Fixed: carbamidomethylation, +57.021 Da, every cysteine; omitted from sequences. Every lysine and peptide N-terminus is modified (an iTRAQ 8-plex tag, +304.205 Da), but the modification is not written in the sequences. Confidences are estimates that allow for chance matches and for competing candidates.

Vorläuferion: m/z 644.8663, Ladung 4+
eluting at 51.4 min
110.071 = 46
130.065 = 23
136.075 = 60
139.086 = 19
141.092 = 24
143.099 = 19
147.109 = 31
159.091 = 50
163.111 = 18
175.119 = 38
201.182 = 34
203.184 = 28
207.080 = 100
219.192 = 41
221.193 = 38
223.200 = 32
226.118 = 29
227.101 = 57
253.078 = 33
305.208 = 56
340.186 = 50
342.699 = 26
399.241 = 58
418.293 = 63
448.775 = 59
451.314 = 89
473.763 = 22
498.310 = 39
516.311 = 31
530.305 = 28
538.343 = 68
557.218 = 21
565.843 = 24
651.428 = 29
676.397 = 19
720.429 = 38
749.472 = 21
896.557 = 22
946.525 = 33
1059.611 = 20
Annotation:
- 451.314: y1+
- 538.343: y2+
- 448.775: b5++
- 399.241: b4++
- 305.208: tag ion
- 110.071: Imm-H
- 498.310: b6++
- 651.428: y3+
- 342.699: b3++
- 557.218: internal PQTDD
Match: HLELVVFNPQTDDLLSK
Confidence: 0.90
Mods: only the fixed ones
Precursor error: -4.3 ppm
Bonds covered: 7 of 16
Protein match: Uncharacterized protein (C7M84_002119, A0A3R7MDS9)
Position in protein: 420-436
Cleavage: one end was not made by the enzyme
Order not fixed by the main ion series: H1-E3, F7-L14

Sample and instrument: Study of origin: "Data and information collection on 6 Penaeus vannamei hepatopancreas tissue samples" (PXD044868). Source organism: Penaeus vannamei. Sample details: material: hepatopancreas; treatment: white spot syndrome virus infection; time: 12 h post infection. The proteins had been digested by trypsin. Which instrument? Q Exactive HF.